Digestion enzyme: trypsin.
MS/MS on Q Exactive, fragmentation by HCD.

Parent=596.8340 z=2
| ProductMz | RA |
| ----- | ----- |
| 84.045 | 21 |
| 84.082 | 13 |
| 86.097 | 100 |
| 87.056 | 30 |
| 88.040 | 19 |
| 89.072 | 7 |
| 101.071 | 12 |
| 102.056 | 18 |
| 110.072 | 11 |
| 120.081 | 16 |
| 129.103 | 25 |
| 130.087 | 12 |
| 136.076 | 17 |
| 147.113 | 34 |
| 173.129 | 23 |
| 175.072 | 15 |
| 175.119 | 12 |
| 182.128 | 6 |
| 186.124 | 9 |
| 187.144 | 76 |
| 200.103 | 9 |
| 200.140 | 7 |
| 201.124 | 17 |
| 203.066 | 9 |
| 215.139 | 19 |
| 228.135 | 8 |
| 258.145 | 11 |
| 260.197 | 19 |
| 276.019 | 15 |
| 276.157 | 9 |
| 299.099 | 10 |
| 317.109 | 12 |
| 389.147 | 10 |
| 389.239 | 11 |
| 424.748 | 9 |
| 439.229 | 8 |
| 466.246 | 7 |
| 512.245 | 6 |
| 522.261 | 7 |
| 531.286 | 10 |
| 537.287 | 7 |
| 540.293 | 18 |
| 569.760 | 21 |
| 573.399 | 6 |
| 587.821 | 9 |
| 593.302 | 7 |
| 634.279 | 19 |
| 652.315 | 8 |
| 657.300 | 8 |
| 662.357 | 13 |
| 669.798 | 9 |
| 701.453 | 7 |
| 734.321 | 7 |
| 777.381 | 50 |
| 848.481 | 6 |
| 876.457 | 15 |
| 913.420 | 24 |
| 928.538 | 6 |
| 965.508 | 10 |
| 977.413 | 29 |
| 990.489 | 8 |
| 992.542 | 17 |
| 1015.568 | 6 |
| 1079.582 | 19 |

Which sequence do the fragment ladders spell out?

The precursor, m/z 596.8340 with charge state 2+, has neutral mass 1191.653 Da.

From a start of water plus a proton (19.018), the y ions read from the C-terminal end:
y1 147.113: +128.095 = K
y2 260.197: +113.084 = L/I
y 573.399: +313.202 = unidentified residues
y 701.453: +128.054 = Q
y 848.481: +147.028 = M(+15.99)
y 992.542: +144.061 = perhaps G + S (order unknown)
y 1079.582: +87.040 = S
MH+ - last y ion: 113.08 = L/I

b series, N-terminal end first, starting from the mass of a proton (1.007):
b2 201.124: +200.117 = perhaps L/I + S, or T + V (order unknown)
b3 258.145: +57.021 = G

Between the cleavages of b 258.145 and y 848.481, by the precursor mass: 87.04 = S

Putting the steps together: LSGSM(+15.99)Q[313.202]LK. This is not a full sequence. L = Leu or Ile.

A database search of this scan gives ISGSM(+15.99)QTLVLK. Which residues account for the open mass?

Gap 313.202 -> TLV (313.200)
Its calculated mass is 1191.653 Da, and the precursor gives 1191.653.

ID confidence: almost certain, 99%
Peak identities:
147.113 → y1
260.197 → y2
573.399 → y5
701.453 → y6
848.481 → y7
424.748 → y7++
992.542 → y9
1079.582 → y10
540.293 → y10++
201.124 → b2
258.145 → b3
129.103 → y1-H2O
130.087 → y1-NH3
531.286 → y10-H2O++
173.129 → a2
587.821 → prec-H2O++
84.045 → immonium Q-NH3
84.082 → immonium K-NH3
86.097 → immonium L/I
101.071 → immonium Q
Probable second peptide in the scan: DSNVDC(+57.02)IIEK (2+), giving b2 203.066, y2 276.157, b3 317.109, y3 389.239, y5 662.357, y6 777.381, y7 876.457, y8 990.489